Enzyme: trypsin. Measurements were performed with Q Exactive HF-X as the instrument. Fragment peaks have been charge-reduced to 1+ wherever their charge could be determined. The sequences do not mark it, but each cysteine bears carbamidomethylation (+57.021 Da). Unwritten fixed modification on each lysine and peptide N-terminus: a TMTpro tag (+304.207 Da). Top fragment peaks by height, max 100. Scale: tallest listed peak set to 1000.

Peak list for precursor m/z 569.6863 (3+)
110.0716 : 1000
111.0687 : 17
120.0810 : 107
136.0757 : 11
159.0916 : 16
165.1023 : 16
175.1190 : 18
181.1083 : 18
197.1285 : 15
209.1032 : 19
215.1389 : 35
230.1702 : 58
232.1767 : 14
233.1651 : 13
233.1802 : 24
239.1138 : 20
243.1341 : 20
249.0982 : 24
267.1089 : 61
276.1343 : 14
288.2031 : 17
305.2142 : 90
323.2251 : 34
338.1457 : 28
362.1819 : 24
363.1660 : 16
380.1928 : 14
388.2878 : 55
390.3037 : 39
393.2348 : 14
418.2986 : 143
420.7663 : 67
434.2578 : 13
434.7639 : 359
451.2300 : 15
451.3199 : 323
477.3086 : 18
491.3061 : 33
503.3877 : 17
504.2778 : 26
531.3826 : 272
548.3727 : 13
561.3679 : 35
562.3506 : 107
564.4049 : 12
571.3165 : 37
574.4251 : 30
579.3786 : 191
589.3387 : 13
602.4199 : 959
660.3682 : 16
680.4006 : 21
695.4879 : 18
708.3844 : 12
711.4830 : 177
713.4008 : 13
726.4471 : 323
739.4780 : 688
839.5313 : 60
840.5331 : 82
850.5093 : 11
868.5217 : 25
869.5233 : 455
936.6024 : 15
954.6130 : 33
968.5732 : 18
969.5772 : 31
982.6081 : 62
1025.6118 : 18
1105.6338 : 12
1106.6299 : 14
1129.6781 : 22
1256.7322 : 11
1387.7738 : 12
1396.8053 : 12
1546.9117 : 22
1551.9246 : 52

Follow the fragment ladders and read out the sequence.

The precursor is at m/z 569.6863, its charge is 3+, and its neutral mass is 1706.037 Da.

y-ion ladder, read starting at the C-terminus, from H2O plus a proton (19.018):
y1 451.3199: +432.3021 = K(+304.21)
y2 579.3786: +128.0587 = Q
y3 726.4471: +147.0685 = F
y4 839.5313: +113.0842 = L/I
y5 968.5732: +129.0419 = E
y6 1105.6338: +137.0606 = H
Delta mass, final y ion to intact peptide (MH+): 601.41 = residues left unassigned

Here is the b series, read from the N-terminus and starting from a proton (1.007):
b1 418.2986: +417.2913 = L/I with the terminal +304.21
b2 531.3826: +113.0840 = L/I
b3 602.4199: +71.0373 = A
b4 739.4780: +137.0581 = H
b5 868.5217: +129.0437 = E
b(n) 1256.7322: +388.2105 = residues left unassigned
Last b ion to MH+ minus water: 432.30 = K(+304.21)

For the matched peptide, LLAHEIFQK, the calculated mass is 1706.038 Da. Telling L from I takes more than these masses.

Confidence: 99%
Ions assigned:
m/z 110.0716: H immonium
m/z 120.0810: F immonium
m/z 181.1083: AH-CO internal
m/z 209.1032: AH internal
m/z 215.1389: EI-CO internal
m/z 239.1138: HE-CO internal
m/z 243.1341: EI internal
m/z 249.0982: HE-H2O internal
m/z 267.1089: HE internal
m/z 276.1343: FQ internal
m/z 305.2142: whole tag
m/z 338.1457: AHE internal
m/z 362.1819: HEI-H2O internal
m/z 380.1928: HEI internal
m/z 390.3037: a1
m/z 418.2986: b1
m/z 434.7639: b5(2+)
m/z 451.2300: LAHE internal
m/z 451.3199: y1
m/z 491.3061: b6(2+)
m/z 503.3877: a2
m/z 531.3826: b2
m/z 561.3679: y2-H2O
m/z 562.3506: y2-NH3
m/z 574.4251: a3
m/z 579.3786: y2
m/z 602.4199: b3
m/z 711.4830: a4
m/z 726.4471: y3
m/z 739.4780: b4
m/z 839.5313: y4
m/z 850.5093: b5-H2O
m/z 868.5217: b5
m/z 968.5732: y5
m/z 1105.6338: y6
m/z 1106.6299: y6 iso1
m/z 1256.7322: b8